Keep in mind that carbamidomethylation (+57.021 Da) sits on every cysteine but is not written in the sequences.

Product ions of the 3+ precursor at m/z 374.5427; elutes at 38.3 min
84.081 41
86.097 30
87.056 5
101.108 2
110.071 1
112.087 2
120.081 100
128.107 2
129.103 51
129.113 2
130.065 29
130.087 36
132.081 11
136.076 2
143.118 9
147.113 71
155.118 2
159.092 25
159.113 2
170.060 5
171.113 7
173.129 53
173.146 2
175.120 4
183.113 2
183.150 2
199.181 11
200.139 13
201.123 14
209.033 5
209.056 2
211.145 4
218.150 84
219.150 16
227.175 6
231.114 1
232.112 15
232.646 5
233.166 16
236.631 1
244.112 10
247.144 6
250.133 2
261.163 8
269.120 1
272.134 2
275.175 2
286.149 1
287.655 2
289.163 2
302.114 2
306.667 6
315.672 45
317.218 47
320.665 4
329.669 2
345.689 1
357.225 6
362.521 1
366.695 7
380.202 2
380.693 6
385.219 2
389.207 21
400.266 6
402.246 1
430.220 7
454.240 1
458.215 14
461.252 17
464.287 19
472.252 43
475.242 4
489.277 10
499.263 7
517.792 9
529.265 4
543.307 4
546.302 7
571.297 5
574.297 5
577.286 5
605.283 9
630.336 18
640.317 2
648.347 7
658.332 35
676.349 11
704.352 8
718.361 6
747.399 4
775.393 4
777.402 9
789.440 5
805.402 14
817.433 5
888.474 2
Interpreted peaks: imm K-NH3 = 84.081, imm L/I = 86.097, imm K = 101.108, imm R-NH3 = 112.087, imm F = 120.081, y1-H2O = 129.103, imm R = 129.113, y1-NH3 = 130.087, internal VA-CO = 143.118, y1 = 147.113, imm W = 159.092, y3(2+) = 159.113, internal VA = 171.113, a2 = 173.129, b2-H2O = 183.113, y2-H2O = 200.139, b2 = 201.123, y2 = 218.150, internal FV-CO = 219.150, y4(2+) = 232.646, b4(2+) = 236.631, internal FV = 247.144, internal RD = 272.134, internal DW = 302.114, y3 = 317.218, b5-H2O(2+) = 320.665, b5(2+) = 329.669, b3 = 357.225, internal LRD = 385.219, b4-H2O = 454.240, internal RDW = 458.215, y7(2+) = 461.252, y4 = 464.287, b4 = 472.252, y8(2+) = 517.792, internal LRDW = 571.297, internal RDWF = 605.283, a5 = 630.336, b5-H2O = 640.317, b5 = 658.332, a6 = 777.402, b6 = 805.402
Leading candidate: SLRDWFVAK - 0.99
PTMs: none
Elemental formula: C53H80N14O13
Calculated mass: 1120.6029 Da
Precursor mass error: +3.0 ppm
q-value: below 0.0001
Protein: Glucose-6-phosphate isomerase (pgi, A0AA40UZ99)
Protein positions: 216-224
Observed mass: 1120.606 Da

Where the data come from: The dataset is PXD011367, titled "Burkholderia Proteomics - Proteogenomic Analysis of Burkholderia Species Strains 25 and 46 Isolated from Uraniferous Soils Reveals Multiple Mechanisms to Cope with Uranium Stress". The sample derives from Burkholderia sp. H5.7(2011). Sample details: strain: SRS-46; genome: SAMN08567954; material: cells; treatment: untreated (no uranium); dose: 0 µM uranium; time: 1 day; medium: 4 M medium with 0.04% yeast extract. Digestion protease: trypsin. Spectra from Q Exactive.